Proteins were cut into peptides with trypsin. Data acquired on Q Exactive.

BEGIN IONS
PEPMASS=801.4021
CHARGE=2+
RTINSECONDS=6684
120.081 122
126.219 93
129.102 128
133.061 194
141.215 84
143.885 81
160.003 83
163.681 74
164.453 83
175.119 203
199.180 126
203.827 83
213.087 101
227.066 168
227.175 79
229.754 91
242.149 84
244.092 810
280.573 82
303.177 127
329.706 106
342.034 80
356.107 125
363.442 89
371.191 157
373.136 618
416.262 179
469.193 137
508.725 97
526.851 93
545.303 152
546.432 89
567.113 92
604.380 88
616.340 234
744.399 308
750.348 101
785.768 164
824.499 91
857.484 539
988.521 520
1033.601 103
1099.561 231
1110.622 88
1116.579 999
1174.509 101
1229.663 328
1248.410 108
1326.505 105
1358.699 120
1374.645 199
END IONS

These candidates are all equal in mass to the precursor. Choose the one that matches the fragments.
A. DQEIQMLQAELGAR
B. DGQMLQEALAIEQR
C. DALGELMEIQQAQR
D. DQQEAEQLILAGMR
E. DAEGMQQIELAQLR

DQEIQMLQAELGAR, choice A. b and y ion matches: 13 for A, 4 for B, 3 for C, 3 for D and 4 for E.

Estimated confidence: 99%
Peak annotations: 175.119: y1, 303.177: y3, 416.262: y4, 545.303: y5, 616.340: y6, 744.399: y7, 857.484: y8, 988.521: y9, 1116.579: y10, 1229.663: y11, 1358.699: y12, 244.092: b2, 373.136: b3, 1099.561: y10-NH3, 227.066: b2-NH3, 356.107: b3-NH3, 469.193: b4-NH3, 242.149: IQ internal, 371.191: QEI internal